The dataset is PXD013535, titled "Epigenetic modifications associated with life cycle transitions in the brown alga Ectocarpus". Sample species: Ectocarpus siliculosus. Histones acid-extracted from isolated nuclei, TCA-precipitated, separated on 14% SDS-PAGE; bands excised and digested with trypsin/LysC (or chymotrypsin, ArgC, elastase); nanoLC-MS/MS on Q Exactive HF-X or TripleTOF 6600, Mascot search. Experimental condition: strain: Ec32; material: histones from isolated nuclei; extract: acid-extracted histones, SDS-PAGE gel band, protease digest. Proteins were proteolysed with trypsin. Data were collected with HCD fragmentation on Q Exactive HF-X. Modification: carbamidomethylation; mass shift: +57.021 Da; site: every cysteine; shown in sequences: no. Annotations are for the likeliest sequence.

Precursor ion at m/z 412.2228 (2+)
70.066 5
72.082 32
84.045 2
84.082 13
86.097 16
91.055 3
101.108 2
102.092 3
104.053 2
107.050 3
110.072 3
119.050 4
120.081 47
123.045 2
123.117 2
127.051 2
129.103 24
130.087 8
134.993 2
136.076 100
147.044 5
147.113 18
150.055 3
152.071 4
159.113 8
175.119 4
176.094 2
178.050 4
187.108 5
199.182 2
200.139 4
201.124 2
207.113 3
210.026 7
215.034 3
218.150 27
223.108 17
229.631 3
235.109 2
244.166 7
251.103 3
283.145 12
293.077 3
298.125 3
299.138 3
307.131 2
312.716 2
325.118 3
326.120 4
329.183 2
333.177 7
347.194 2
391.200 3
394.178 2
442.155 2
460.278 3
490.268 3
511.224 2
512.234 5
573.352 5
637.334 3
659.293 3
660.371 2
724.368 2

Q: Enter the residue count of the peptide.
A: It contains 7 residues.

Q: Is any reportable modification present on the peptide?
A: Yes, it is modified: oxidation on M5.

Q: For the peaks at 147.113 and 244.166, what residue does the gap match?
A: Measured gap 97.053 versus residue mass 97.053: a match to proline (P).

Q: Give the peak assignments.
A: {"imm P": 70.066, "imm V": 72.082, "imm K-NH3": 84.082, "imm K": 101.108, "imm M": 104.053, "imm F": 120.081, "y1-H2O": 129.103, "y1-NH3": 130.087, "y1": 147.113, "a2": 159.113, "b2": 187.108, "y2": 244.166, "y3": 391.200, "int(FVM[+15.9949])": 394.178, "y4": 490.268, "y5": 637.334, "y6-CH4SO": 660.371, "y6": 724.368}

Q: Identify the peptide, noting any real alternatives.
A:
1) VSFVM[+15.9949]PK (very high, 99%)

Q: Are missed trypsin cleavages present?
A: Zero.

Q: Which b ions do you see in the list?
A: b2.

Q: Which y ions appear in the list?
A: y1, y2, y3, y4, y5 and y6.

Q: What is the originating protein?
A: SOUL heme-binding protein (Esi_0003_0023, D7FVU1), residues 148 to 154.